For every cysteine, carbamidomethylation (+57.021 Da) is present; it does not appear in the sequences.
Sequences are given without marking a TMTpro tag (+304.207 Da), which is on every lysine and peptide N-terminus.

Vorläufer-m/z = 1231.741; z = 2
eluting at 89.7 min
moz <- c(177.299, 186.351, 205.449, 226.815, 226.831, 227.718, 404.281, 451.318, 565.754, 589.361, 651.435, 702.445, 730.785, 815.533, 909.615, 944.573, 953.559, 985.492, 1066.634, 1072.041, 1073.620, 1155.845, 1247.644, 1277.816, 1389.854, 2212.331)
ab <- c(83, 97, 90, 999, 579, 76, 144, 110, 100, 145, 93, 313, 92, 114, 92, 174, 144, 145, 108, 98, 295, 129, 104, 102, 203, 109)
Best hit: VGQILEEPLLINTSLSK
Confidence: confident
Other possibilities: none in contention
Chemical formula: C99[13C]14H194N22[15N]4O33; Theoretical neutral mass: 2461.4653 Da; Share of listed intensity explained: 39%; Bonds covered: 10 of 16; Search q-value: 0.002; Precursor neutral mass: 2461.467 Da; Stretches of unproven order: G2-Q3, P8-L10, N12-S14, L15-S16
Peaks accounted for: 451.32 (y1), 651.44 (y3), 953.56 (y6), 1066.63 (y7), 1389.85 (y10), 404.28 (b1), 589.36 (b3), 702.45 (b4), 815.53 (b5), 944.57 (b6), 1073.62 (b7)

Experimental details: Cleaved with trypsin. The mass spectrometer used for acquisition was Orbitrap Fusion Lumos.